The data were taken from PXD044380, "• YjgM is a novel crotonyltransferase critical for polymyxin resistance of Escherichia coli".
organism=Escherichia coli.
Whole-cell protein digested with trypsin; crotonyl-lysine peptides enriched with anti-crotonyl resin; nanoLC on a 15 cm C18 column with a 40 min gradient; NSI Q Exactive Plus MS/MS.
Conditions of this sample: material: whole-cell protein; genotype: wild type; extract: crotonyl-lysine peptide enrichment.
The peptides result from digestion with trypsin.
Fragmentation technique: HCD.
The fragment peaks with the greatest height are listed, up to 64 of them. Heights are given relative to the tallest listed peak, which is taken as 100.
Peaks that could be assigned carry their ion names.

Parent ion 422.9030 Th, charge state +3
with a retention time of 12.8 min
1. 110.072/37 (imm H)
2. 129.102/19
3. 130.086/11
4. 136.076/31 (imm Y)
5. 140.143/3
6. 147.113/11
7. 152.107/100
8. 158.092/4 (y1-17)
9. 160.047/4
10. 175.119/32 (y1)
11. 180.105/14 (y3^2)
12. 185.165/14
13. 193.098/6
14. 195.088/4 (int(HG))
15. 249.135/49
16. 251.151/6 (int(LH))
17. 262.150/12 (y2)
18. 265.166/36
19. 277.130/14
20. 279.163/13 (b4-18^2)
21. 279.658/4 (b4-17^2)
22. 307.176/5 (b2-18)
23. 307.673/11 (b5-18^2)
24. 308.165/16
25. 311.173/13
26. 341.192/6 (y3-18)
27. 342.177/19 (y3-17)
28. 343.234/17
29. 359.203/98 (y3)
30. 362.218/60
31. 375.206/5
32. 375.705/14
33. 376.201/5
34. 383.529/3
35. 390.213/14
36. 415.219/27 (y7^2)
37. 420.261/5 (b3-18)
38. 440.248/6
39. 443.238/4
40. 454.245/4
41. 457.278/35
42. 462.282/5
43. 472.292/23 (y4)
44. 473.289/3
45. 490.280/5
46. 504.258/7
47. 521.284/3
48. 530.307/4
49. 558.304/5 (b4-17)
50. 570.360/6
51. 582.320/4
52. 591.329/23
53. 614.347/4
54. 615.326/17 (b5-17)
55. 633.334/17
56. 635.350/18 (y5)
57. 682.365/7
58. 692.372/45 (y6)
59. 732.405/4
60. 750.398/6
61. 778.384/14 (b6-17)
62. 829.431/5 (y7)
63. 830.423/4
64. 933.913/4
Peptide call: QK(+68.03)LHGYLPSR - secure, 99%
Chemical formula: C58H91N17O15 | Monoisotopic mass: 1265.6881 Da | Error: -0.7 ppm | Share of listed intensity explained: 44% | Backbone bonds with an ion: 7 of 9 | Protein: Pyruvate dehydrogenase E1 component (aceE, P0AFG9) | Observed mass: 1265.687 Da | Stretches of unproven order: Q1-L3